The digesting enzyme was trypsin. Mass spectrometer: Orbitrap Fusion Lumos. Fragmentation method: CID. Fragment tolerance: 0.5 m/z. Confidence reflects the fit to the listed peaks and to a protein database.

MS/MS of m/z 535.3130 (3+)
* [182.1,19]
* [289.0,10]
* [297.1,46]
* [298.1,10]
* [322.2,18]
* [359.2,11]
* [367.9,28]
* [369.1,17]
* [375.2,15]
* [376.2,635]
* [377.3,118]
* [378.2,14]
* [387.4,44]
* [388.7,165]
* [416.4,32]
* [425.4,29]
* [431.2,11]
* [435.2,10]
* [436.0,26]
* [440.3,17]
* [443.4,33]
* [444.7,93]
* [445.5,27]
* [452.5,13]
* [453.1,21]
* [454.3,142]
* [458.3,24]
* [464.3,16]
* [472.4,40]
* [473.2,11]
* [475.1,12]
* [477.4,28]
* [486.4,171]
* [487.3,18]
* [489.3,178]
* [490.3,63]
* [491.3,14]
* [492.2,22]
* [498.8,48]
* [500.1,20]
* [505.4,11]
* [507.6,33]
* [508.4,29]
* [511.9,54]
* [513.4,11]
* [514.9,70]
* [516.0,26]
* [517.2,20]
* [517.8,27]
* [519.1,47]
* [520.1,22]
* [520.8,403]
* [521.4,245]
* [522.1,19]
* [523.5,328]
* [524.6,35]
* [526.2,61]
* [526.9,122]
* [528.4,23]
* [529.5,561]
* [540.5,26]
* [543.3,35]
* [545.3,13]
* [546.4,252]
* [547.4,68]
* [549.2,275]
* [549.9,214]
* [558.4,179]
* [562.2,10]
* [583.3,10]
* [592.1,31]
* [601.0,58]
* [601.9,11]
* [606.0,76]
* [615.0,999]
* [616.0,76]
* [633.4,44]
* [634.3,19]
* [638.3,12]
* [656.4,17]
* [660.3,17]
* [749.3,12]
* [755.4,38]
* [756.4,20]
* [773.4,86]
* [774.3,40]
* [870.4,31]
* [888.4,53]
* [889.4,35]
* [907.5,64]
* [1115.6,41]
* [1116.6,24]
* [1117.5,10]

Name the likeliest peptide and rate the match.
[TMT6plex]-VEPTVDTSGIK[TMT6plex]
Chance of being right: 99%

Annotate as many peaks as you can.
b10²⁺ 615.0
y1 376.2
precursor-H2O³⁺ 529.5
b8-H2O²⁺ 520.8
b9-H2O²⁺ 549.2
y3 546.4
b9²⁺ 558.4
y2 489.3
b7²⁺ 486.4
y1 isotope 377.3
y3 isotope 547.4
y2 isotope 490.3
y4 633.4
b9 1115.6
b5 755.4
b6 870.4
y6²⁺ 425.4
y5²⁺ 367.9
b2 458.3
b9 isotope 1116.6
y3-H2O 528.4
b5 isotope 756.4
y4 isotope 634.3